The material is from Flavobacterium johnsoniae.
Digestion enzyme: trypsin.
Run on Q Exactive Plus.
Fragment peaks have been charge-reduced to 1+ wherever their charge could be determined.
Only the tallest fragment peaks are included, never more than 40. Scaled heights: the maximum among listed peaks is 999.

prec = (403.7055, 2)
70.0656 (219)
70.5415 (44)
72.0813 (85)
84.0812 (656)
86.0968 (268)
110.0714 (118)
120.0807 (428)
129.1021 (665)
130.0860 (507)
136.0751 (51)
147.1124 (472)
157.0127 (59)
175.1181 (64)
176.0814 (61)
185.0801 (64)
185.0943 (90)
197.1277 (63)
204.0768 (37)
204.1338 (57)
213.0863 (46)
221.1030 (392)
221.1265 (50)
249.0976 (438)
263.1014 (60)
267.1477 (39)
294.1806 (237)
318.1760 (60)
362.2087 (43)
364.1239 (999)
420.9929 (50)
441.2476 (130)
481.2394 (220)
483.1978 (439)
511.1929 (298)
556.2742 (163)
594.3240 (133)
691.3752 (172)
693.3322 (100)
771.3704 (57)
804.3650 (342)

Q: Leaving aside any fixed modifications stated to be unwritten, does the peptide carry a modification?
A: No, none.

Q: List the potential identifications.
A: DPLYNGK
How sure: 99%

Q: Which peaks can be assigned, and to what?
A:
129.1021,y1-H2O
84.0812,K-NH3 immonium
130.0860,y1-NH3
147.1124,y1
86.0968,L/I immonium
481.2394,y4
70.0656,P immonium
691.3752,y6
594.3240,y5
185.0943,a2
318.1760,y3
204.1338,y2
136.0751,Y immonium
213.0863,b2

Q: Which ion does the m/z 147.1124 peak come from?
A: The annotation at m/z 147.1124 is y1, which stands for the last residue (K), charge 1+.

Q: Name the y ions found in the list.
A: y1, y2, y3, y4, y5 and y6.

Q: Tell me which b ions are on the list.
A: b2.

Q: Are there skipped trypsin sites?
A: No missed cleavages.